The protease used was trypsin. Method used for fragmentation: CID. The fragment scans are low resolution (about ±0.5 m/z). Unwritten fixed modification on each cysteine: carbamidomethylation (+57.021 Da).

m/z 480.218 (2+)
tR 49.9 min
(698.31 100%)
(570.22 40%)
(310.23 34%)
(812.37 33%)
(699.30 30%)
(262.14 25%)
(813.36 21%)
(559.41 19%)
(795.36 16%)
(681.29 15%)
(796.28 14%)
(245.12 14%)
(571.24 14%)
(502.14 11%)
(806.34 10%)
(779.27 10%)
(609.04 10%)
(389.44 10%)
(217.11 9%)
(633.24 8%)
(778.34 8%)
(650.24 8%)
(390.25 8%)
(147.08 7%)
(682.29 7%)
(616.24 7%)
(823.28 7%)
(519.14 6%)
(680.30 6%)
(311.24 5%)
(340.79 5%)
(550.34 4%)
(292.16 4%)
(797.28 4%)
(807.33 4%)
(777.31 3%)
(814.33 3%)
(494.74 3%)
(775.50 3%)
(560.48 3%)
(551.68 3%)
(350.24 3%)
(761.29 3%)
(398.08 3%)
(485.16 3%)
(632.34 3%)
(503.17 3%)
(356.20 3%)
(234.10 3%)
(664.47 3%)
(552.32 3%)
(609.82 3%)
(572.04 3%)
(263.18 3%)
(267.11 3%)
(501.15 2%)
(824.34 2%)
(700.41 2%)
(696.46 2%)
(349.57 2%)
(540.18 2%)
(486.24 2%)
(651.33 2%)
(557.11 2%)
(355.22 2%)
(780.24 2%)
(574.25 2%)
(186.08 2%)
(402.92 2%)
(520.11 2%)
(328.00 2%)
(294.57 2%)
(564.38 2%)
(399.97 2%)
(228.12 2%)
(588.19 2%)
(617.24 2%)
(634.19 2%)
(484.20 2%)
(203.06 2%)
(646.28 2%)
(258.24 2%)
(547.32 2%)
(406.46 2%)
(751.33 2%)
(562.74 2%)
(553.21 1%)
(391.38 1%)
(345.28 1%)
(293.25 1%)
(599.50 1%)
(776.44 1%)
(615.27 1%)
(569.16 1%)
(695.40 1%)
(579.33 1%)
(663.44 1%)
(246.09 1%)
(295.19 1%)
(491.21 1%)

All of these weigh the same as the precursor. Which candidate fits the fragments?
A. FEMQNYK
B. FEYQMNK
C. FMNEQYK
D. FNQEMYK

D

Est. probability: 0.99
Peaks accounted for: 147.08 y1, 234.10 a2, 245.12 b2-17, 262.14 b2, 292.16 y2-18, 310.23 y2, 501.15 b4-18, 502.14 b4-17, 503.17 b4-17 13C, 519.14 b4, 520.11 b4 13C, 552.32 y4-18, 570.22 y4, 571.24 y4 13C, 632.34 b5-18, 633.24 b5-17, 634.19 b5-17 13C, 650.24 b5, 651.33 b5 13C, 680.30 y5-18, 681.29 y5-17, 682.29 y5-17 13C, 698.31 y5, 699.30 y5 13C, 795.36 b6-18 or y6-17, 812.37 y6, 813.36 b6, 814.33 b6 13C